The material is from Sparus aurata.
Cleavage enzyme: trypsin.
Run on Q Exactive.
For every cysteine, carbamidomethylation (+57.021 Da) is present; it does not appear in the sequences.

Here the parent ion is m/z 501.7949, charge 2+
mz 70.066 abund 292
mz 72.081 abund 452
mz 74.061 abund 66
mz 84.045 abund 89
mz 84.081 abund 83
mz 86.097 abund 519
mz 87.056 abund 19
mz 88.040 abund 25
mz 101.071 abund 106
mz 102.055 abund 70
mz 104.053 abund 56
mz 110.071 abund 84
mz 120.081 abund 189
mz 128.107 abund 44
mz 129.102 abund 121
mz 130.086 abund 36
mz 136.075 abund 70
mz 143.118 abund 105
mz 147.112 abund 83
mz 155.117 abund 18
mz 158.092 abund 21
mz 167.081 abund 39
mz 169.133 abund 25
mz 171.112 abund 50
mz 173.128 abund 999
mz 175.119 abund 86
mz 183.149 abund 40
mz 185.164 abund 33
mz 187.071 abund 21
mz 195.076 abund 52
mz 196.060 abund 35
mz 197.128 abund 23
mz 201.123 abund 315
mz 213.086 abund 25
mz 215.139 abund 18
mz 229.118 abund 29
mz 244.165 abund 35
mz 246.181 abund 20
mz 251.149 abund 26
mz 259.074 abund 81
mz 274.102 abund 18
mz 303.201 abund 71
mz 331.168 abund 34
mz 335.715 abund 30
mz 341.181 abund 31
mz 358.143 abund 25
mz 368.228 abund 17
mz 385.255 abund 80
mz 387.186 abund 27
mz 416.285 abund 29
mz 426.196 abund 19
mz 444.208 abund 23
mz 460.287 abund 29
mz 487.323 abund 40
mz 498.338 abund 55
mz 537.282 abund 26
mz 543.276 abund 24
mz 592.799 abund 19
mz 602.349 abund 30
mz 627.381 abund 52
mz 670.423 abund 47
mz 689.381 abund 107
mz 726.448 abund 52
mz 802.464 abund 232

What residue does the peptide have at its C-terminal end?
K, that is, lysine.

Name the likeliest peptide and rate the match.
TVLSDALGVK (confident, 99%)

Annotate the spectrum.
72.081 (immonium V); 74.061 (a1); 84.081 (immonium K-NH3); 86.097 (immonium L/I); 88.040 (immonium D); 129.102 (y1-H2O); 130.086 (y1-NH3); 143.118 (internal LG-CO); 147.112 (y1); 171.112 (internal LG); 173.128 (a2); 187.071 (internal DA); 201.123 (b2); 244.165 (y5^2); 246.181 (y2); 274.102 (internal SDA); 303.201 (y3); 387.186 (internal LSDA); 416.285 (y4); 487.323 (y5); 602.349 (y6); 689.381 (y7); 802.464 (y8)

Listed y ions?
y1, y2, y3, y4, y5, y6, y7 and y8.

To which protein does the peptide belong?
Uncharacterized LOC115595801 (LOC115595801, A0A671WA99), residues 151 to 160.